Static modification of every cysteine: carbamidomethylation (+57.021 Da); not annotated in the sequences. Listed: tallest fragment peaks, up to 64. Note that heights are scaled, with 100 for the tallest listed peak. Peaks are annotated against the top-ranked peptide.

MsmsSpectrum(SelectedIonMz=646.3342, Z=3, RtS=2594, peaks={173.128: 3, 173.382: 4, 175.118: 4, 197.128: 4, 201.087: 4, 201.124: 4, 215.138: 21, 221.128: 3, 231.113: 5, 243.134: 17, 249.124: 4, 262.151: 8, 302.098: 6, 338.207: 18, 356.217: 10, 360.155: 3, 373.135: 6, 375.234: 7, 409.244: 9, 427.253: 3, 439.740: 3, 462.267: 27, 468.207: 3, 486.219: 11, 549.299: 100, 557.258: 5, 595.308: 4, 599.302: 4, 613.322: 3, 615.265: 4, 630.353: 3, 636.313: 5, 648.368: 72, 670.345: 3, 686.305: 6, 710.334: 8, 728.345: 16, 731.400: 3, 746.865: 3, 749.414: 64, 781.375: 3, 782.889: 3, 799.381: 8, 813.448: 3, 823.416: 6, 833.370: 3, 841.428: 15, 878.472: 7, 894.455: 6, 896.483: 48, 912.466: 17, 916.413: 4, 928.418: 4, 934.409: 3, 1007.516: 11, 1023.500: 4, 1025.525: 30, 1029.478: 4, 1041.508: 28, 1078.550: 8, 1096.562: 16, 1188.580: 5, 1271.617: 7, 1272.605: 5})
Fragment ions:
* 175.118 = y1
* 262.151 = y2
* 375.234 = y3
* 462.267 = y4
* 549.299 = y5
* 648.368 = y6
* 749.414 = y7
* 896.483 = y8
* 1025.525 = y9
* 1096.562 = y10
* 243.134 = b2
* 356.217 = b3
* 427.253 = b4
* 613.322 = b6
* 728.345 = b7
* 841.428 = b8
* 912.466 = b9
* 1041.508 = b10
* 1188.580 = b11
* 630.353 = y6-H2O
* 731.400 = y7-H2O
* 878.472 = y8-H2O
* 439.740 = y8-H2O²⁺
* 1007.516 = y9-H2O
* 1078.550 = y10-H2O
* 746.865 = y14-H2O²⁺
* 338.207 = b3-H2O
* 409.244 = b4-H2O
* 595.308 = b6-H2O
* 710.334 = b7-H2O
* 823.416 = b8-H2O
* 894.455 = b9-H2O
* 1023.500 = b10-H2O
* 1271.617 = b12-H2O
* 215.138 = a2
* 173.128 = int. TV-CO
* 201.087 = int. AE
* 201.124 = int. TV
* 221.128 = int. FT-CO
* 231.113 = int. FT-H2O
* 249.124 = int. FT
* 302.098 = int. GED
* 373.135 = int. AGED
Rank 1: EILAGEDLAEFTVSSLSR - 99%
Chemical formula: C84H137N21O31; Matched intensity: 88%; Species: Ferrimicrobium acidiphilum; Residues the ladder does not order: E1-I2, G5-E6

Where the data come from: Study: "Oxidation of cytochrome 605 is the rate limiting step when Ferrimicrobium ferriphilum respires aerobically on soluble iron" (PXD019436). Organism of origin: Ferrimicrobium acidiphilum DSM 19497. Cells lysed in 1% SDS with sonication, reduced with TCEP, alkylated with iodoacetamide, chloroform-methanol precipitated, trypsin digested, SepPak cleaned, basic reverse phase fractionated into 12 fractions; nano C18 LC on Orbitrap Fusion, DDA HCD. The sample: strain: DSM 19497; material: cells. Proteins were subjected to digestion with trypsin. Recorded with HCD fragmentation (instrument: Orbitrap Fusion).